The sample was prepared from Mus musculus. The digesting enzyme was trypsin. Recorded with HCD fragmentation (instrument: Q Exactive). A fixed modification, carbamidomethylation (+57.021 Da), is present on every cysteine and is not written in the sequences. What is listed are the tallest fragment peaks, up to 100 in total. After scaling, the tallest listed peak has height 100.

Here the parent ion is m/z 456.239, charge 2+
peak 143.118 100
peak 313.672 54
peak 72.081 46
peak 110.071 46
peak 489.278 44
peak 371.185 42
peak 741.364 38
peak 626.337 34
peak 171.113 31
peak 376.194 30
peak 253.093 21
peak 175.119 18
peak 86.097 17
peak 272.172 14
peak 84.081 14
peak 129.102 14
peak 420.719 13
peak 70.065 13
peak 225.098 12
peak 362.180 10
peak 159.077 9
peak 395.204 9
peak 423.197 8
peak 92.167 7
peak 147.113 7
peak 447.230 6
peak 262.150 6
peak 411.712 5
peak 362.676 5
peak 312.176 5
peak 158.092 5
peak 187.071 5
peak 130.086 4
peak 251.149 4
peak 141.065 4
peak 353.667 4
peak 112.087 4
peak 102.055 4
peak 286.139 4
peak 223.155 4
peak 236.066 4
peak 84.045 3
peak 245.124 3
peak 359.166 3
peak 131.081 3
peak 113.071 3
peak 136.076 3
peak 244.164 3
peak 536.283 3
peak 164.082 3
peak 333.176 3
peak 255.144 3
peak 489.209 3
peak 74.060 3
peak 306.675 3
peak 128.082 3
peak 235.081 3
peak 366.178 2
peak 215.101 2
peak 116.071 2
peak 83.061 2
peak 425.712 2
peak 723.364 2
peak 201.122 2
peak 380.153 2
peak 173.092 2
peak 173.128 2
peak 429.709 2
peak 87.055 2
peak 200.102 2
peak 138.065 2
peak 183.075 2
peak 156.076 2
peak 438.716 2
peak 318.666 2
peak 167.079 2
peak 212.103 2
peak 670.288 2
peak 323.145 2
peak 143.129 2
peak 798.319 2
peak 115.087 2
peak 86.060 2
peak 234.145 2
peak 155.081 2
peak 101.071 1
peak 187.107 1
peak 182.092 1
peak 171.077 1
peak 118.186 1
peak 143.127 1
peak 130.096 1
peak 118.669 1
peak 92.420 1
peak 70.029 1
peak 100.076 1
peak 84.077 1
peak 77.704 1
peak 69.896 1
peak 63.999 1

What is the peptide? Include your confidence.
AVDHINSR
Confidence in the match: 0.99
Not ruled out: none

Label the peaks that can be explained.
- 175.119: y1
- 262.150: y2
- 376.194: y3
- 489.278: y4
- 626.337: y5
- 313.672: y5^2+
- 741.364: y6
- 371.185: y6^2+
- 420.719: y7^2+
- 171.113: b2
- 286.139: b3
- 423.197: b4
- 212.103: b4^2+
- 536.283: b5
- 158.092: y1-NH3
- 245.124: y2-NH3
- 359.166: y3-NH3
- 362.180: y6-H2O^2+
- 362.676: y6-NH3^2+
- 411.712: y7-H2O^2+
- 143.118: a2
- 395.204: a4
- 447.230: parent-H2O^2+
- 187.107: int VD-CO
- 215.101: int VD
- 223.155: int HI-CO
- 225.098: int DH-CO
- 251.149: int HI
- 253.093: int DH
- 366.178: int DHI
- 72.081: immonium V
- 86.097: immonium L/I
- 87.055: immonium N
- 110.071: immonium H
- 112.087: immonium R-NH3